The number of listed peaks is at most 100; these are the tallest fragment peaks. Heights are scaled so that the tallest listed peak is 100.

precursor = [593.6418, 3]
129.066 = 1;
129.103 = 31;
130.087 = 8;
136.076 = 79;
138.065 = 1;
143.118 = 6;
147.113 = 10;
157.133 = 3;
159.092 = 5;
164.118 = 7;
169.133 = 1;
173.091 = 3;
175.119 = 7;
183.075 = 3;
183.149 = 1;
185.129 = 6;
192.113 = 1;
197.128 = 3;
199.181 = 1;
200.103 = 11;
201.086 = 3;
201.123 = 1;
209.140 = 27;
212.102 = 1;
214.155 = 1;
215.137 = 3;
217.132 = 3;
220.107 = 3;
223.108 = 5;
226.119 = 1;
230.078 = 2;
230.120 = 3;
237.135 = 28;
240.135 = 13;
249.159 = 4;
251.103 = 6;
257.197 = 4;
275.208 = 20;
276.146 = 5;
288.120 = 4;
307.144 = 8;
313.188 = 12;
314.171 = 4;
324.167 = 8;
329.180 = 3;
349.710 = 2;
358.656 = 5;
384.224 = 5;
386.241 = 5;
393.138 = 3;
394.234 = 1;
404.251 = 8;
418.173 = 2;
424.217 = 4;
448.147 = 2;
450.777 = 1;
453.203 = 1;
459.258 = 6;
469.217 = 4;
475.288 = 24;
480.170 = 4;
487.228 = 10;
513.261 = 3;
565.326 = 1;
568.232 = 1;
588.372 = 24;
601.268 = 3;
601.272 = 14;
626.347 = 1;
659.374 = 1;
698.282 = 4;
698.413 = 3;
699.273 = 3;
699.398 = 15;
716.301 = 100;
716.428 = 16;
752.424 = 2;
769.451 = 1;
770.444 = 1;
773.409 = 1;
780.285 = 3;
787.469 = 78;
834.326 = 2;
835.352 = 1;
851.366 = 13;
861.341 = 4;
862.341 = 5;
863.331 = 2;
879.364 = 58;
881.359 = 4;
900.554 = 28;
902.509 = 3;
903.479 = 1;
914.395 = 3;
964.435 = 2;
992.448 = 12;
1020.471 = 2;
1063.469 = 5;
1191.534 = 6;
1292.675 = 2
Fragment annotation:
m/z 716.301: b6
m/z 136.076: Imm-Y
m/z 787.469: y7
m/z 879.364: b7
m/z 129.103: y1-H2O
m/z 237.135: b2
m/z 900.554: y8
m/z 209.140: a2
m/z 588.372: y5
m/z 475.288: y4
m/z 275.208: y2
m/z 716.428: y6
m/z 699.398: y6-NH3
m/z 601.272: b5
m/z 851.366: a7
m/z 313.188: internal LAQ
m/z 992.448: b8
m/z 200.103: internal AQ
m/z 487.228: b4
m/z 147.113: y1
m/z 324.167: b3
m/z 404.251: y3
m/z 130.087: y1-NH3
m/z 251.103: internal SY
m/z 185.129: internal LA
m/z 1191.534: b10
m/z 386.241: y3-H2O
m/z 862.341: b7-NH3
m/z 384.224: internal AQLA
m/z 223.108: internal SY-CO
m/z 358.656: b6^2
m/z 480.170: internal SYND
m/z 698.282: b6-H2O
m/z 257.197: y2-H2O
m/z 469.217: b4-H2O
m/z 314.171: internal LAE
m/z 699.273: b6-NH3
m/z 201.086: internal AE
m/z 183.075: internal AE-H2O
m/z 157.133: internal LA-CO
m/z 698.413: y6-H2O
m/z 329.180: internal AEK
m/z 393.138: internal YND
m/z 173.091: internal AE-CO
m/z 230.078: internal ND
m/z 349.710: y6-H2O^2
m/z 1292.675: y11
m/z 770.444: y7-NH3
m/z 769.451: y7-H2O
m/z 394.234: y7^2
m/z 450.777: y8^2
Sequences that fit:
- HVSYNDYLAQLAEKK, probability 99%
PTMs: none | Molecular formula: C80H123N21O25 | Precursor error: +2.1 ppm | Intensity explained: 83% | Cleavages seen: 13 of 14 | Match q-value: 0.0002 | Protein: Hyaluronan/mRNA-binding protein domain-containing protein (BJF96_g4464, A0A2J8E6J3)

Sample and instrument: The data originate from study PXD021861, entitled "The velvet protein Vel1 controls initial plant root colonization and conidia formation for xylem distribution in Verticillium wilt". The sample was taken from Verticillium dahliae JR2. The proteins had been digested by trypsin. The experiment used Q Exactive HF as its mass spectrometer. Charge deconvolution was applied to those fragments whose charge was readable.